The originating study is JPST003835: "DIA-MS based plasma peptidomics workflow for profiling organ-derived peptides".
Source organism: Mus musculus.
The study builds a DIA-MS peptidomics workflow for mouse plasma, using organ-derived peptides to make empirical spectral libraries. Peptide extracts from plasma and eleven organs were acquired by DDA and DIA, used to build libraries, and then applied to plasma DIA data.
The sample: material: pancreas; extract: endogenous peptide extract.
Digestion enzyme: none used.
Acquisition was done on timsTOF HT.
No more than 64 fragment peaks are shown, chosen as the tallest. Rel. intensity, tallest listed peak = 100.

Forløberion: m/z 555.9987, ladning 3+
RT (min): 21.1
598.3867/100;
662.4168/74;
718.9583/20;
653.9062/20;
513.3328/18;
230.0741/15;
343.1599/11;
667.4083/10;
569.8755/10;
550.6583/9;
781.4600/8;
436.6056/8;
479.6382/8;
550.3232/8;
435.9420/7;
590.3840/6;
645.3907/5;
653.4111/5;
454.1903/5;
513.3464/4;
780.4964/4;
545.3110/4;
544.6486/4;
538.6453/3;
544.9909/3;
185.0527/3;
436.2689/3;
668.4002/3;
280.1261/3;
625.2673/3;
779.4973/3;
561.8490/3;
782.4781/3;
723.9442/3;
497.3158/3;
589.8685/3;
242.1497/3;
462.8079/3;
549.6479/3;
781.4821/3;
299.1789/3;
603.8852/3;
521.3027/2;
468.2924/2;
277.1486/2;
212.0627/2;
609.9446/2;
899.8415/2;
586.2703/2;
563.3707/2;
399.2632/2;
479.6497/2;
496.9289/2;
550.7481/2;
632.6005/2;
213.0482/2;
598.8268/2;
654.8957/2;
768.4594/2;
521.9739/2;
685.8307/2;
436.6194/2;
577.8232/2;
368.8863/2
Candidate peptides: {"DNIQGITKPAIRRLA": "90%"}
Mods: none | Elemental formula: C72H128N24O21 | Precursor error: +3.4 ppm | Backbone bonds with an ion: 6 of 14 | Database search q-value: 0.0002 | Species: Mus musculus | Precursor neutral mass: 1664.974 Da | Residues the ladder does not order: D1-N2, K8-A15
Peak annotations: 213.0482 [b2-NH3], 230.0741 [b2], 242.1497 [int IQ], 343.1599 [b3], 454.1903 [b4-NH3], 462.8079 [y8 2+], 479.6382 [y13 3+], 513.3328 [y9 2+], 550.3232 [prec-NH3 3+], 550.6583 [prec-NH3 3+ M+1], 569.8755 [y10 2+], 589.8685 [y11-NH3 2+], 598.3867 [y11 2+], 653.4111 [y12-H2O 2+], 653.9062 [y12-NH3 2+], 662.4168 [y12 2+], 718.9583 [y13 2+], 779.4973 [y7-NH3]